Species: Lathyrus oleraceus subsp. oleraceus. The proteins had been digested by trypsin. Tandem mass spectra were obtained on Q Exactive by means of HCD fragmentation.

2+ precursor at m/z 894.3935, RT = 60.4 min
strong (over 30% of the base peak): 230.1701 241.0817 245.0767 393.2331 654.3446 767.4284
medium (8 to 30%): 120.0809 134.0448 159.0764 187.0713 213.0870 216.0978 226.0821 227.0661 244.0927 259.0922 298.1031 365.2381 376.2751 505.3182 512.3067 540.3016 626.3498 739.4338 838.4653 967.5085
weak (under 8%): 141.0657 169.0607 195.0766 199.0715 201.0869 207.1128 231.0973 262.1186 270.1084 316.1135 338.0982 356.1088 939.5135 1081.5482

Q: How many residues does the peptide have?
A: It contains 13 residues.

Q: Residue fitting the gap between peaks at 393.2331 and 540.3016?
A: The residue matching the gap of 147.0685 is phenylalanine (F), residue mass 147.0684.

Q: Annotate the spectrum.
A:
120.0809,Imm-F
134.0448,y1
159.0764,int(EG-CO)
169.0607,int(EG-H2O)
187.0713,int(EG)
201.0869,int(AE)
216.0978,int(EN-CO)
226.0821,int(EN-H2O)
230.1701,whole tag
231.0973,int(EE-CO)
241.0817,int(EE-H2O)
244.0927,int(EN)
245.0767,y2-H2O
259.0922,int(EE)
262.1186,int(FN)
298.1031,int(EGE-H2O)
316.1135,int(EGE)
365.2381,a1
393.2331,b1
512.3067,a2
540.3016,b2
626.3498,a3
654.3446,b3
739.4338,a4
767.4284,b4
838.4653,b5
939.5135,a6
967.5085,b6
1081.5482,b7

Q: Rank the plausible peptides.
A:
1) [TMT6plex]-YFNIAENEGEEED [99%]